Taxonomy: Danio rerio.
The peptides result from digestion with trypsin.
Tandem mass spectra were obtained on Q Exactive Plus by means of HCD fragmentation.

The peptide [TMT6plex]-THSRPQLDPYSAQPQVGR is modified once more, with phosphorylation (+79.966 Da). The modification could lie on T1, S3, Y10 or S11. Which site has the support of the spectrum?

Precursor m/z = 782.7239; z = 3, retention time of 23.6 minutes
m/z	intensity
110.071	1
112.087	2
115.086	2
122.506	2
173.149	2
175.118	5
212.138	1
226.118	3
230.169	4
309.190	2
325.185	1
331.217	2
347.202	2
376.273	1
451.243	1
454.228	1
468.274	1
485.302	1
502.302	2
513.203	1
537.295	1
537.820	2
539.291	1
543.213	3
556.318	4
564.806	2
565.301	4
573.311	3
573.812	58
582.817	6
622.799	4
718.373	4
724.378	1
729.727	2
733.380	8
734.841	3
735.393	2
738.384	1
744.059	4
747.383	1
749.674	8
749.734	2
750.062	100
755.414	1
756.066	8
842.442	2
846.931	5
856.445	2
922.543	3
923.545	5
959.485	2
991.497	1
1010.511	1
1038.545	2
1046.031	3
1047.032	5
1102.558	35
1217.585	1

The assignment to S3 agrees with b1 at 331.217 and b2 at 468.274, while the assignment to T1 does not. On the basis of b8^2 at 622.799, y15^2 at 856.445 and y10 at 1102.558, the site that fits is S3, not Y10. b8^2 at 622.799, y8 at 842.442 and y10 at 1102.558 can be matched with the modification on S3, but not with it on S11. The peptide is [TMT6plex]-THS[Phospho]RPQLDPYSAQPQVGR; the site is S3.

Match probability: 99%
Fragment matches: H immonium 110.071 | R-NH3 immonium 112.087 | y1 175.118 | int(PQ) 226.118 | tag ion 230.169 | int(PQV) 325.185 | b1 331.217 | b4-H3PO4^2 347.202 | int(PQLD) 454.228 | b2 468.274 | b3-H3PO4 537.295 | y5-NH3 539.291 | y5 556.318 | b8-H3PO4^2 573.812 | b8^2 622.799 | y7-NH3 738.384 | b11-H3PO4^2 747.383 | p-H3PO4^3 750.062 | y7 755.414 | y8 842.442 | b13-H3PO4^2 846.931 | y15^2 856.445 | b15-H3PO4^2 959.485 | y10 1102.558 | y11 1217.585